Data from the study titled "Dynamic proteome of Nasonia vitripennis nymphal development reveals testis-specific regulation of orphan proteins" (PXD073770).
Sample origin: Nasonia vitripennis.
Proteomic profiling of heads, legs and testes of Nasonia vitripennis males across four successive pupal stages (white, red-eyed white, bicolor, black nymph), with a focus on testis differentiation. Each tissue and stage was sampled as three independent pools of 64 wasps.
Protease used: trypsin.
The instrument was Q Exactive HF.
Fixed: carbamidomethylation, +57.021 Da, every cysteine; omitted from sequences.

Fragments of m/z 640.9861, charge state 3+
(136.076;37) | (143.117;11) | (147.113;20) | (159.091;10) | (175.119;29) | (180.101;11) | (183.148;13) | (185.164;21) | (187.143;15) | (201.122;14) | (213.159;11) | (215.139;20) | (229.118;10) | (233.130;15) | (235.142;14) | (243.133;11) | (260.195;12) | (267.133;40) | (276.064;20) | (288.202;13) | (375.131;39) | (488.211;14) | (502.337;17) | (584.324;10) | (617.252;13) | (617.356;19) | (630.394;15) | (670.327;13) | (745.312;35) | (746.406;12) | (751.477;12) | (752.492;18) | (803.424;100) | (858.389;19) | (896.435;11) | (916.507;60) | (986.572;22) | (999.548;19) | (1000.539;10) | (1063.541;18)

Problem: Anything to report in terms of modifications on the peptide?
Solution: Yes; oxidation on M8.

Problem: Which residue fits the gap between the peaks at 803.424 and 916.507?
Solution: A gap of 113.083 fits leucine or isoleucine (L/I), residue mass 113.084.

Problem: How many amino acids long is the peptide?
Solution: A total of 16 residues.

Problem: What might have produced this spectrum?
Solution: CDVIEQIM[Oxidation]IGEDTILR
Chance of being right: 0.99

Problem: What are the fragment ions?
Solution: 175.119 y1; 185.164 int VI-CO; 187.143 int TI-CO; 213.159 int VI; 215.139 int TI; 243.133 int IE; 276.064 b2; 288.202 y2; 375.131 b3; 488.211 b4; 502.337 y4; 617.252 b5; 617.356 y5; 745.312 b6; 746.406 y6; 803.424 y7; 858.389 b7; 916.507 y8; 999.548 y9-CH4SO; 1063.541 y9